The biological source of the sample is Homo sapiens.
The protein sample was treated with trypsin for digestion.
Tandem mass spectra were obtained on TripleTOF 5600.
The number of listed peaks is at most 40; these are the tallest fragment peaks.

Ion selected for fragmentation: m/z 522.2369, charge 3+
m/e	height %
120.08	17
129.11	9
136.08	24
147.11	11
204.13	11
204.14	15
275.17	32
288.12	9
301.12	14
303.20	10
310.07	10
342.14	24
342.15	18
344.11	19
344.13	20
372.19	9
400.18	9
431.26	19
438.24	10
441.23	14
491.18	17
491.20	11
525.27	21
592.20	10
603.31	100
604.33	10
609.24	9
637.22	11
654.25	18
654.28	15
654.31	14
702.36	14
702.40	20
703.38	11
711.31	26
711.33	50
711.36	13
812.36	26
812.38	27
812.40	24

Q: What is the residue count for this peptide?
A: It contains 14 residues.

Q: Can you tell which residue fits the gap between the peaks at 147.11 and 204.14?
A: The two peaks differ by 57.03; this matches glycine (G), residue mass 57.02.

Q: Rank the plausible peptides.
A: NNDFYVTGESYAGK
Assignment confidence: secure

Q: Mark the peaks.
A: {"y7+": 711.33, "y3+": 275.17, "y8+": 812.38, "imm(Y)": 136.08, "y5+": 525.27, "b3+": 344.11, "b5+": 654.25, "imm(F)": 120.08, "b4+": 491.18, "y2+": 204.14, "y6+": 654.31, "b5-NH3+": 637.22, "y1+": 147.11, "y4+": 438.24}

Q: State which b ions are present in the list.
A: b3, b4 and b5.

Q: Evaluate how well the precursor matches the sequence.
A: The m/z should be 522.2353 in theory, so the error is +3.0 ppm.

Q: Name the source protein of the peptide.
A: Probable serine carboxypeptidase CPVL (CPVL, Q9H3G5), residues 195 to 208.

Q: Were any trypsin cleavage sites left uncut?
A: Missed cleavages: none.